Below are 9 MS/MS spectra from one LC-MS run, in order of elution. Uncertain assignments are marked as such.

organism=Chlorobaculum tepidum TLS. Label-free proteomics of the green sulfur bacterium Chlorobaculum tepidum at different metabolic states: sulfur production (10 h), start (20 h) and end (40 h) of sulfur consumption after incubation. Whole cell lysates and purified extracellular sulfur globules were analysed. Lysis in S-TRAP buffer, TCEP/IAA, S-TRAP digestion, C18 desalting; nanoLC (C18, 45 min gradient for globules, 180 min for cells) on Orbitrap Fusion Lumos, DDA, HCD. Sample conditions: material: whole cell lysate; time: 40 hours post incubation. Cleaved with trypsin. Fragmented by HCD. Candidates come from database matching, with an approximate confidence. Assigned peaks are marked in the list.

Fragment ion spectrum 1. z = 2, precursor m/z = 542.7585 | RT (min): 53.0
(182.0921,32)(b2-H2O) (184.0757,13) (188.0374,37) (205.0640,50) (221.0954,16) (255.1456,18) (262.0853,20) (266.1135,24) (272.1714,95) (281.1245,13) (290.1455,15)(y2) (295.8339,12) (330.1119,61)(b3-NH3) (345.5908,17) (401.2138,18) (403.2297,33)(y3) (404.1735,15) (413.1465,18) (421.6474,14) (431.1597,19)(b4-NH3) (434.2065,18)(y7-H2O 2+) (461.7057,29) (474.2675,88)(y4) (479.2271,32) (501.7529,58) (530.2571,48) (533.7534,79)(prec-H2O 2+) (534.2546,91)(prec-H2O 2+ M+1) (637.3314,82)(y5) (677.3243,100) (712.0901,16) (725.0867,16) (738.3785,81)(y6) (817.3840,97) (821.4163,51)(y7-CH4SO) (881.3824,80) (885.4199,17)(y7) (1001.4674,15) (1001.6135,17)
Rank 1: QAM[+15.9949]TYAIDR, very strong
PTMs: oxidation on M3; Protein: Peptide ABC transporter, periplasmic peptide-binding protein, putative (CT1420, Q8KCJ8); Protein positions: 343-351; Neutral mass: 1083.502 Da
Likely co-fragmented peptide: GM[+15.9949]GM[+15.9949]FEEPR [z=2] - b2 205.06, b3 262.09, y2 272.17, y3 401.21, y4 530.26, y5 677.32, y7 881.38

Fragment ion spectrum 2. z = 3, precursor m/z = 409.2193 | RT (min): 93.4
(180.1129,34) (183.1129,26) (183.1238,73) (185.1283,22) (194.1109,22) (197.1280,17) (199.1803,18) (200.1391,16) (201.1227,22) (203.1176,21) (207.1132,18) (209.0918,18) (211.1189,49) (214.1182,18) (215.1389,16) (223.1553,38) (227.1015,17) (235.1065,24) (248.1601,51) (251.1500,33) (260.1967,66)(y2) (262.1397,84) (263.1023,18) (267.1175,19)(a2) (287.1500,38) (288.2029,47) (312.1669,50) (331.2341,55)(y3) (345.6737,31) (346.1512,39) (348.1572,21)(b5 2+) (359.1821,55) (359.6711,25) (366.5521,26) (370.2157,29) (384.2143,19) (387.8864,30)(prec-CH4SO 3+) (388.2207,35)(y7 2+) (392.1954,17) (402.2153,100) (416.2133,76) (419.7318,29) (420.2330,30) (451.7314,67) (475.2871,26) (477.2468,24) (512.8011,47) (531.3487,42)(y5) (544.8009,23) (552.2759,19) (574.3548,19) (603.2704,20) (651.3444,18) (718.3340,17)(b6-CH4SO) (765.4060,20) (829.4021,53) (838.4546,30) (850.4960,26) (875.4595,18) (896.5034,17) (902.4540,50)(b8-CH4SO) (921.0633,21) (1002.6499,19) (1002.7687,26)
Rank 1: M[+15.9949]FRPM[+15.9949]SLALK, strong
PTMs: oxidation on M1 and oxidation on M5; Protein: Phytoene desaturase (CT0807, Q8KE83); Protein positions: 173-182; Neutral mass: 1224.636 Da
Likely co-fragmented peptide: HIATEVVNITK [z=3] - y2 248.16, b2 251.15, y4 475.29, b5 552.28, y5 574.35, b6 651.34

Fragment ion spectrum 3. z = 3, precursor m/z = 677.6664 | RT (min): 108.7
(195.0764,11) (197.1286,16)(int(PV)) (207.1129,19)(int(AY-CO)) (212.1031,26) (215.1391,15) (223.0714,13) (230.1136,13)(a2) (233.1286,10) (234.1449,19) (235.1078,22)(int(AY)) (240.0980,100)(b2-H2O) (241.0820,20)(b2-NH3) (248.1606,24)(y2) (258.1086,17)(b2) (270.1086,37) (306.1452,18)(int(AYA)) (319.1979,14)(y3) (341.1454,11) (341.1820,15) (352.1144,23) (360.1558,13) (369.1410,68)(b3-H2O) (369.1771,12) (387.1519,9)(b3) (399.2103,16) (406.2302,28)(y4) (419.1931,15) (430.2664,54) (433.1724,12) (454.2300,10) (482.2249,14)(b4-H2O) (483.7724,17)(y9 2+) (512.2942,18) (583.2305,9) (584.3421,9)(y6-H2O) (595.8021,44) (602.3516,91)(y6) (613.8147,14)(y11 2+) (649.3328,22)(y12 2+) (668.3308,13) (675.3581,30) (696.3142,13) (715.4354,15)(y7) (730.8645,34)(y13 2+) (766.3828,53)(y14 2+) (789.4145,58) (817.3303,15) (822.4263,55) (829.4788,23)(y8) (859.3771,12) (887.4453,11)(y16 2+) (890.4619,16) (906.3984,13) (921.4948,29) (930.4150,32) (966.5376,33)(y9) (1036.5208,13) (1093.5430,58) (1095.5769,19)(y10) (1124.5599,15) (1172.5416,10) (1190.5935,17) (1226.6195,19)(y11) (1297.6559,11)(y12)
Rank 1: EQEIAYAMEHNIPVSATK, very strong
PTMs: none; Protein: Argininosuccinate synthase (argG, Q8KDE0); Protein positions: 155-172; Neutral mass: 2029.977 Da
Likely co-fragmented peptide: QTSFTPFDPVSK [z=2] - y2 234.14, y4 430.27, y7 789.41, y8 890.46, y10 1124.56

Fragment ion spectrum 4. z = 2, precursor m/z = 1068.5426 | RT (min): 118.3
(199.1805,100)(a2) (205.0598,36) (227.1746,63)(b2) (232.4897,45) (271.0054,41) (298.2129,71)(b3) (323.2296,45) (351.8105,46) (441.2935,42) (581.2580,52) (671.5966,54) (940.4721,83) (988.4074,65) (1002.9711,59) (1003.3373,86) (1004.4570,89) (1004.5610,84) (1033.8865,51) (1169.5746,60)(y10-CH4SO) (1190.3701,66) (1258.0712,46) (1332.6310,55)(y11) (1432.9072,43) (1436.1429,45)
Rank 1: LIAYETIVDQQNHM[+15.9949]AFVK, weak
Neutral mass: 2135.071 Da

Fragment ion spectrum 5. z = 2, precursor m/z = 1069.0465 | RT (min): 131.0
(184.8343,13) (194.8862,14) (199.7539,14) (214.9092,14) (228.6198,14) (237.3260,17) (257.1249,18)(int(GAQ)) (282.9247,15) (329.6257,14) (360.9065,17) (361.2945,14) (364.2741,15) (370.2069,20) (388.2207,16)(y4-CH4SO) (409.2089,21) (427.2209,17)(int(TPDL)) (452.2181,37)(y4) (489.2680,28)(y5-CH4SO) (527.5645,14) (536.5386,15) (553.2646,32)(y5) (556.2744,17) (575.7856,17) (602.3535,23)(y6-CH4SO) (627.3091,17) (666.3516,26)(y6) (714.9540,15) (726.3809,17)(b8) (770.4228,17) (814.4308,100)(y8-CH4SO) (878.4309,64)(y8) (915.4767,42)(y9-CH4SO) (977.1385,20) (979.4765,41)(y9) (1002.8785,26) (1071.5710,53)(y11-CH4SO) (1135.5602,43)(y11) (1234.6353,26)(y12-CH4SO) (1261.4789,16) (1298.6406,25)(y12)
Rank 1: VALGGAQELYGVTPDLTTM[+15.9949]GK, strong
PTMs: oxidation on M19; Protein: Glutamate-1-semialdehyde 2,1-aminomutase (hemL, Q8KAQ7); Protein positions: 249-269; Neutral mass: 2136.078 Da

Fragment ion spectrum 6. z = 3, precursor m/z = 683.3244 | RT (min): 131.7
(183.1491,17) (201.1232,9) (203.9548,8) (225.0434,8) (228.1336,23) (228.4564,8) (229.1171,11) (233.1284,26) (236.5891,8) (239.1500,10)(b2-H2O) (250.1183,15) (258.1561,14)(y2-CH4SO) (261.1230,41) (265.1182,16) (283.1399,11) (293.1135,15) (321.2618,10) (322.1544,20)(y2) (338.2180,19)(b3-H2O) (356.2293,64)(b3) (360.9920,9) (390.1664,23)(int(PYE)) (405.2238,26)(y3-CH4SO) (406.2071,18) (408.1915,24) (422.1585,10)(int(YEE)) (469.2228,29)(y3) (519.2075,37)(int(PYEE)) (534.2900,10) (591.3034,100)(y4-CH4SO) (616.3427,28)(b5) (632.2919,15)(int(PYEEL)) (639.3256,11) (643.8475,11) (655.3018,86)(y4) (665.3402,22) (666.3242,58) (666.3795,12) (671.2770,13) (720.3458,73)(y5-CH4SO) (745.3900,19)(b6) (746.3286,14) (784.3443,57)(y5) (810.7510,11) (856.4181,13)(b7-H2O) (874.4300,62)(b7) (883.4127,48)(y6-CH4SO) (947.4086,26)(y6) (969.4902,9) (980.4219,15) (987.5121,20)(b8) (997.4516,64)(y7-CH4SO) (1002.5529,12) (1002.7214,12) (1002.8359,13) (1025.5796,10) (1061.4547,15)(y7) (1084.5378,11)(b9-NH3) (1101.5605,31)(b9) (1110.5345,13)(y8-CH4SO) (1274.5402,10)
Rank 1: KQVPYEELNYEWFM[+15.9949]R, very strong
PTMs: oxidation on M14; Protein: Enoyl-[acyl-carrier-protein] reductase [NADH] (fabI, Q8KFH6); Protein positions: 107-121; Neutral mass: 2046.951 Da

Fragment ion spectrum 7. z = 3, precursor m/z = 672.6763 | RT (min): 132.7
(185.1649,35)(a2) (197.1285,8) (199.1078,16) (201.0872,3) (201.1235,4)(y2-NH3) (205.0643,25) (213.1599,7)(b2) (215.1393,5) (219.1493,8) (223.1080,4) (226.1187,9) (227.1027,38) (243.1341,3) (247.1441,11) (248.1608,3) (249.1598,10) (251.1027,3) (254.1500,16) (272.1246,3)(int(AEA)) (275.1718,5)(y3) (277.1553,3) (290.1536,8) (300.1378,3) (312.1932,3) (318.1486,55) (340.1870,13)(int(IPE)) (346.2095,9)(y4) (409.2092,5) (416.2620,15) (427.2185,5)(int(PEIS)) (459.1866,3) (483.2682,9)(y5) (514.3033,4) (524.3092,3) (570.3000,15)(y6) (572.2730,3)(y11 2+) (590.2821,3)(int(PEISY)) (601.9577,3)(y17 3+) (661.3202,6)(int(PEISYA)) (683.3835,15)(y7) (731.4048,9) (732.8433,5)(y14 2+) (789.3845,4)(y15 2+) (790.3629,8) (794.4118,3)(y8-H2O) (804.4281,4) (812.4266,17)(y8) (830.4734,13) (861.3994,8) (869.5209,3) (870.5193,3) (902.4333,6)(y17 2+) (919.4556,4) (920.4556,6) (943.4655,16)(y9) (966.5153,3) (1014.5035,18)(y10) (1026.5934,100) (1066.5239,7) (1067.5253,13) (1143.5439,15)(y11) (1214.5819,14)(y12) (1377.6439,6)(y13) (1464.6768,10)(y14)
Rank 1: VIPEISYAEAMELSHAGAK, very strong
PTMs: none; Protein: Aspartokinase/homoserine dehydrogenase (CT2030, Q8KAX1); Protein positions: 242-260; Neutral mass: 2015.007 Da

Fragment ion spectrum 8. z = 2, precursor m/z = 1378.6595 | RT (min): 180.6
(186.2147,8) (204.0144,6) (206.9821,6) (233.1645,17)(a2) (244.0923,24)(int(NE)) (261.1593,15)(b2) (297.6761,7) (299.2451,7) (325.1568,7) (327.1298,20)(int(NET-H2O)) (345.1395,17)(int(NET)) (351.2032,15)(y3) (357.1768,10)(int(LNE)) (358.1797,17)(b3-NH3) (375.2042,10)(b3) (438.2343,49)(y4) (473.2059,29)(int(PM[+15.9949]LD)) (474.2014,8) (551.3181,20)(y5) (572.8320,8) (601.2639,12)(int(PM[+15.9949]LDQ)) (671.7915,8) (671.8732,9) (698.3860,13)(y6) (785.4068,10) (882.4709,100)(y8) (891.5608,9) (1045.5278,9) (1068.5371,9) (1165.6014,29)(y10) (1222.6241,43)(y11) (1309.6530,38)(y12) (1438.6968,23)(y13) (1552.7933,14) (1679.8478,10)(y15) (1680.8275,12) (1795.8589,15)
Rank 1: FLNETPM[+15.9949]LDQLESGPWPSFISGFK, strong
PTMs: oxidation on M7; Protein: Sulfite reductase, dissimilatory-type, alpha subunit (dsrA-1, Q8K5E9); Protein positions: 25-48; Neutral mass: 2755.304 Da

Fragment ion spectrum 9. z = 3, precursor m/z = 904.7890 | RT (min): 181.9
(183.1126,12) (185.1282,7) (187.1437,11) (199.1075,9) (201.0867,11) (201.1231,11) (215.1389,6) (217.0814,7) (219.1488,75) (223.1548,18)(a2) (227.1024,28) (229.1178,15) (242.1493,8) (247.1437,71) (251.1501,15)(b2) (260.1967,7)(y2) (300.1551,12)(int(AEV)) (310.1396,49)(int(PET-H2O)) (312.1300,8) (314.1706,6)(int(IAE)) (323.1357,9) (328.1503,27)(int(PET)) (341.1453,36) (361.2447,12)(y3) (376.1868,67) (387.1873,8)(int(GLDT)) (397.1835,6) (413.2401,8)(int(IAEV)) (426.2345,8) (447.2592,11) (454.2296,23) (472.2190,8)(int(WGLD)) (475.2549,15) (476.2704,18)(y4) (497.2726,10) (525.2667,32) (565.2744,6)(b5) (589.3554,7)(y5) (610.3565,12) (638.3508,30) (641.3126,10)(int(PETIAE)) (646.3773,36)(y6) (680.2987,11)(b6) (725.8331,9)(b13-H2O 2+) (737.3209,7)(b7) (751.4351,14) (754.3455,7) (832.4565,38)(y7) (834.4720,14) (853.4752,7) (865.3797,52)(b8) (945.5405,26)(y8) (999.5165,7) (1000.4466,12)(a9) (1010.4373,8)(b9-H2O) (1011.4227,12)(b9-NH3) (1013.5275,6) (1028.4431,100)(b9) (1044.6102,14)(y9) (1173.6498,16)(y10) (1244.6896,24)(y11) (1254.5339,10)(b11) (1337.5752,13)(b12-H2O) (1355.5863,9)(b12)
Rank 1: HIAENDGQYPETIAEVIWGLDTIK, very strong
PTMs: none; Protein: magnesium chelatase (bchH-3, H2VFJ9); Protein positions: 907-930; Neutral mass: 2711.345 Da